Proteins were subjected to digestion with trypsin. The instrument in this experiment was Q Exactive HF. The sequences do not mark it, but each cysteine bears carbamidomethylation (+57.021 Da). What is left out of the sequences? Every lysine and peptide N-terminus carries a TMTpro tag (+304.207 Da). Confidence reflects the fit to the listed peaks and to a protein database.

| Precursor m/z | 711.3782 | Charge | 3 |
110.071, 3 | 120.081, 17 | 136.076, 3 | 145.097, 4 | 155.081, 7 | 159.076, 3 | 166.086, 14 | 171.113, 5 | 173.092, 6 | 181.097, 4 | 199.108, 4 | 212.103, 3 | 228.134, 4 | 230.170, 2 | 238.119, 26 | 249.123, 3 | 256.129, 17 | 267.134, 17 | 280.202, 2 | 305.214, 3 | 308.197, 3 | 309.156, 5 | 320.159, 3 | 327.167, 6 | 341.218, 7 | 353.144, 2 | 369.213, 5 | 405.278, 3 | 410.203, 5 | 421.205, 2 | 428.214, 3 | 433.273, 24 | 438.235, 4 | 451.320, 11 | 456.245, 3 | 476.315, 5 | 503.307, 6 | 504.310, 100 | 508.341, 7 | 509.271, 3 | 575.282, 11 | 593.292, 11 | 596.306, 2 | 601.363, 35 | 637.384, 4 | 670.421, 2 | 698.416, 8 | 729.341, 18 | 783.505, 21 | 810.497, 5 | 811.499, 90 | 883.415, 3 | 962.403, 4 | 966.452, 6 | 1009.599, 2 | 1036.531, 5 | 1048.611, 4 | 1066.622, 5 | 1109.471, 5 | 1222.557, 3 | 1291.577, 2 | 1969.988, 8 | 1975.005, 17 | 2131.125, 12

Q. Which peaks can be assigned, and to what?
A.
y1 +F: 166.086
y2 +T: 267.134
y6: 593.292
b1 +Q: 433.273
b2 +A: 504.310
b3 +P: 601.363
b4 +P: 698.416
b5 +L: 811.499
b7 +PT: 1009.599
b8 +G: 1066.622
y2-H2O: 249.123
y3-H2O: 320.159
y4-H2O: 421.205
y6-H2O: 575.282
b8-H2O: 1048.611
a1: 405.278
a2: 476.315
a4: 670.421
a5: 783.505
internal TA-CO: 145.097
internal PG: 155.081
internal TG: 159.076
internal GL: 171.113
internal TA: 173.092
internal PT-H2O: 181.097
internal PT: 199.108
internal PTG-H2O: 238.119
internal PTG: 256.129
internal PPL: 308.197
internal PGTA: 327.167
internal LPTG: 369.213
internal PGTAT: 428.214
internal PTGLS: 456.245
immonium F: 120.081
whole tag: 305.214

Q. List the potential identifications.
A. {"QAPPLPTGLSASDPGTATF": 0.99}

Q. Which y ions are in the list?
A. y1, y2 and y6.

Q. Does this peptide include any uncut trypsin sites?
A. It has none.

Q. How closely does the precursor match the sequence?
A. A theoretical m/z of 711.3780 puts the error at +0.3 ppm.